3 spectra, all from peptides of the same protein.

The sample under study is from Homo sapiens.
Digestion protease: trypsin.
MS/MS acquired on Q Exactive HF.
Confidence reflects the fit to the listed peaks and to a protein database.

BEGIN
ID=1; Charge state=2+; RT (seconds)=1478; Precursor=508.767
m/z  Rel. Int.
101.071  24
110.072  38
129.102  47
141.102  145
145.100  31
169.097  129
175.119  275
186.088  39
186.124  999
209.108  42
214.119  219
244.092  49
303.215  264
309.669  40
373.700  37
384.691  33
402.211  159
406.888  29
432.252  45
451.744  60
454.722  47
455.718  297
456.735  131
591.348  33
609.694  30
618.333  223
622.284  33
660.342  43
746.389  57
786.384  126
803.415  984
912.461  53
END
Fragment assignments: y1 +R at 175.119, y2 +K at 303.215, y3 +E at 432.252, y4 +W at 618.333, y4++ at 309.669, y5 +Q at 746.389, y5++ at 373.700, y6 +G at 803.415, y6++ at 402.211, y7++ +V at 451.744, b2 +NV at 214.119, y6-NH3 at 786.384, a2 at 186.124, GQ internal at 186.088, immonium Q at 101.071
Call: NVGQWEKR
Match confidence: high, 99%
Runners-up: none

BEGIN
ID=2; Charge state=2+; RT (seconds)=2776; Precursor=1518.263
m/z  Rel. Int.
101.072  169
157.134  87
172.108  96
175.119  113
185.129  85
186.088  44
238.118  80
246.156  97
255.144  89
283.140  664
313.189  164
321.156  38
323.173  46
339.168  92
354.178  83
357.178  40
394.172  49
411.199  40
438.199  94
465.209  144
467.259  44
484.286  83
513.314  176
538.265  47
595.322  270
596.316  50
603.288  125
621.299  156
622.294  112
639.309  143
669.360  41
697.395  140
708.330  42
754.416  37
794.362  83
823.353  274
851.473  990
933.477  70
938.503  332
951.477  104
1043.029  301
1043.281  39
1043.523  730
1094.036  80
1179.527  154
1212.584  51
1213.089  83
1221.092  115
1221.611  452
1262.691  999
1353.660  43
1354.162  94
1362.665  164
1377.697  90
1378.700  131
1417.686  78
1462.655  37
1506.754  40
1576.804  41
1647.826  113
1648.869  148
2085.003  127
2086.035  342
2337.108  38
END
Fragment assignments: y1 +R at 175.119, y2 +A at 246.156, y5 +PAV at 513.314, y7 +PS at 697.395, y8 +G at 754.416, y9 +P at 851.473, y10 +S at 938.503, y13 +PNL at 1262.691, y14 +D at 1377.697, y16 +AQ at 1576.804, y17 +A at 1647.826, y21 at 2085.003, y21++ at 1043.029, y25++ at 1221.092, b2 +AL at 185.129, b3 +Q at 313.189, b5 +PG at 467.259, b6 +Q at 595.322, b10 at 951.477, y25-NH3++ at 1212.584, y28-NH3++ at 1353.660, y29-NH3++ at 1417.686, b10-H2O at 933.477, a2 at 157.134, GQ internal at 186.088, QPG internal at 283.140, PPQ internal at 323.173, SPGP internal at 339.168, PGTT internal at 357.178, QPGQ internal at 411.199, PPQD internal at 438.199, immonium Q at 101.072, y21++ iso1 at 1043.523, y25-NH3++ iso1 at 1213.089, y28-NH3++ iso1 at 1354.162, y14 iso1 at 1378.700
Call: ALQPGQPGTTPPQDAAQDPNLSPGPSPAVAR
Match confidence: high, 99%
Runners-up: none

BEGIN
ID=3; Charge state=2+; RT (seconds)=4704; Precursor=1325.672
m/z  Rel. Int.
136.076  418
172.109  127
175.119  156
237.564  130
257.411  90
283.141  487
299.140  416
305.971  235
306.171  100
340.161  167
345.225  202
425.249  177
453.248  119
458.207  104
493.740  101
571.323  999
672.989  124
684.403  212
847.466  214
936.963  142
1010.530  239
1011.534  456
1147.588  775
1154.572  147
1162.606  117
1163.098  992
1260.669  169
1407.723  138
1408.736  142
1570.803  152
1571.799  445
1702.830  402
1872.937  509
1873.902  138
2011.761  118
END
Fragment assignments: y1 +R at 175.119, y3 +GL at 345.225, y5 +PE at 571.323, y6 +L at 684.403, y7 +Y at 847.466, y8 +Y at 1010.530, y9 +H at 1147.588, y10 +I at 1260.669, y11 +F at 1407.723, y12 +Y at 1570.803, y20++ at 1162.606, a2 at 299.140, PGQ internal at 283.141, PGQG internal at 340.161, PGQGL internal at 453.248, immonium Y at 136.076, y11 iso1 at 1408.736
Call: YYPGQGLGLMYFIHYYLPEGLR
Match confidence: fairly high, 90%
Runners-up: none

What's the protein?
11-beta-hydroxysteroid dehydrogenase type 2 (HSD11B2, P80365).

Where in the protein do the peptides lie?
NVGQWEKR (272-279), YYPGQGLGLMYFIHYYLPEGLR (338-359), ALQPGQPGTTPPQDAAQDPNLSPGPSPAVAR (375-405).

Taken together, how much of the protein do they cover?
15% of the sequence (61 out of 405 residues).